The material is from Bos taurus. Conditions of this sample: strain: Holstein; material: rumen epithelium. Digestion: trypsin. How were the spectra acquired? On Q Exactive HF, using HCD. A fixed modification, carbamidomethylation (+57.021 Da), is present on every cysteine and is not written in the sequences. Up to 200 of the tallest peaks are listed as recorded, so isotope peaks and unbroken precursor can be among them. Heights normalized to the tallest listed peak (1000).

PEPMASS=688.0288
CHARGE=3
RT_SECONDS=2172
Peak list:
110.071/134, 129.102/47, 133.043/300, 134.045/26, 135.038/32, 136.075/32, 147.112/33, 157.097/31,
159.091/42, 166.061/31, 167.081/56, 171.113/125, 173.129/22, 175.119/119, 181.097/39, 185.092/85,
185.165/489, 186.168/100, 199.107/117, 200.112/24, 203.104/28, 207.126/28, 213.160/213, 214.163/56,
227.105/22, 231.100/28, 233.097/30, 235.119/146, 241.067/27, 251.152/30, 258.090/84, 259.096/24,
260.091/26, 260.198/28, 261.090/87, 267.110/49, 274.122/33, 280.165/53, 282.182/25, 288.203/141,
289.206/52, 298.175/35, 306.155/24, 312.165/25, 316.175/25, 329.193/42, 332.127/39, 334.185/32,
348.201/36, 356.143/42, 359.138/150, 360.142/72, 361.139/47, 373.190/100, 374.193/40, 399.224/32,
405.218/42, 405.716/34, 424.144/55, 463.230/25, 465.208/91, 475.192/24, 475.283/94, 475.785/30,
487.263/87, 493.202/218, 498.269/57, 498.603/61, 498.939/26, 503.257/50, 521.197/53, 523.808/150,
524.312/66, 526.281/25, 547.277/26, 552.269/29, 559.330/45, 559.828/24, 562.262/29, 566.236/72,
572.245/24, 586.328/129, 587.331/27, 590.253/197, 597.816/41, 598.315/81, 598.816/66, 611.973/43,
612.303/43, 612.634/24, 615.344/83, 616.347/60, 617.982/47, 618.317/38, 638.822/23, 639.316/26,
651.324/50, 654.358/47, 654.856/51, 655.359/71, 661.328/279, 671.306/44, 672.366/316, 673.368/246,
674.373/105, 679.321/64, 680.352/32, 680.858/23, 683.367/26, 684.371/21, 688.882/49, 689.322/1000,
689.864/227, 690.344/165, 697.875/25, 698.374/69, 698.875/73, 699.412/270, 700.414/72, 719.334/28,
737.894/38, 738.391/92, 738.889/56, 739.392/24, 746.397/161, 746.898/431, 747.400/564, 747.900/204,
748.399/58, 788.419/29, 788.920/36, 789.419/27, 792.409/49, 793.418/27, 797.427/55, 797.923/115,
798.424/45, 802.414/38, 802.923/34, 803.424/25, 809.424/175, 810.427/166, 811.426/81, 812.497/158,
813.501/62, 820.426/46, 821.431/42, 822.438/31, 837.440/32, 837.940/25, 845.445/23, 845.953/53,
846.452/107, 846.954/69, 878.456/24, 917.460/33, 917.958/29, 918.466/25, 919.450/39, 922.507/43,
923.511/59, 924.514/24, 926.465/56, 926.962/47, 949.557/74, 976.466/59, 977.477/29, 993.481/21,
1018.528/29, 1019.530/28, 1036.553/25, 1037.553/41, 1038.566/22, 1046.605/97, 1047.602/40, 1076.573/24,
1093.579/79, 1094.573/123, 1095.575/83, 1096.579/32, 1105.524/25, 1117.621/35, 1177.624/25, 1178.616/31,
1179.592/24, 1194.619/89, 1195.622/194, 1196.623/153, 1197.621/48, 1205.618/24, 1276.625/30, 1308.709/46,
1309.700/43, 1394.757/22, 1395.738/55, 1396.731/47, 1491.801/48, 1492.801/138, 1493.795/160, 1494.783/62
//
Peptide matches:
1) VICPTPSITGNLHGPTELR, probability 99%
Mods: only the fixed ones
Monoisotopic mass: 2061.0677 Da
Matched intensity: 29%
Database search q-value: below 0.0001
Taxon: Bos taurus
Observed mass: 2061.065 Da
Stretches of unproven order: V1-I2, P4-T5, P15-E17
Peak identities:
- 110.071: immonium H
- 133.043: immonium C(cam)
- 134.045: immonium C(cam) M+1
- 175.119: y1
- 185.165: a2
- 186.168: a2 M+1
- 213.160: b2
- 214.163: b2 M+1
- 280.165: int. PSI-H2O
- 288.203: y2
- 289.206: y2 M+1
- 298.175: int. PSI
- 359.138: int. CPT
- 360.142: int. CPT M+1
- 373.190: b3
- 374.193: b3 M+1
- 399.224: int. TPSI
- 405.218: y7²⁺
- 405.716: y7²⁺ M+1
- 597.816: y11²⁺
- 598.315: y5-NH3
- 615.344: y5
- 616.347: y5 M+1
- 654.358: y12²⁺
- 654.856: y12²⁺ M+1
- 655.359: y12²⁺ M+2
- 672.366: y6
- 673.368: y6 M+1
- 674.373: y6 M+2
- 697.875: y13²⁺
- 737.894: y14-NH3²⁺
- 746.397: y14²⁺
- 788.419: y15-NH3²⁺
- 788.920: y15-NH3²⁺ M+1
- 789.419: y15-NH3²⁺ M+2
- 792.409: y7-NH3
- 793.418: y7-NH3 M+1
- 809.424: y7
- 810.427: y7 M+1
- 811.426: y7 M+2
- 845.445: y16²⁺
- 922.507: y8
- 1018.528: y9-H2O
- 1019.530: y9-H2O M+1
- 1036.553: y9
- 1093.579: y10
- 1194.619: y11
- 1394.757: y13
- 1491.801: y14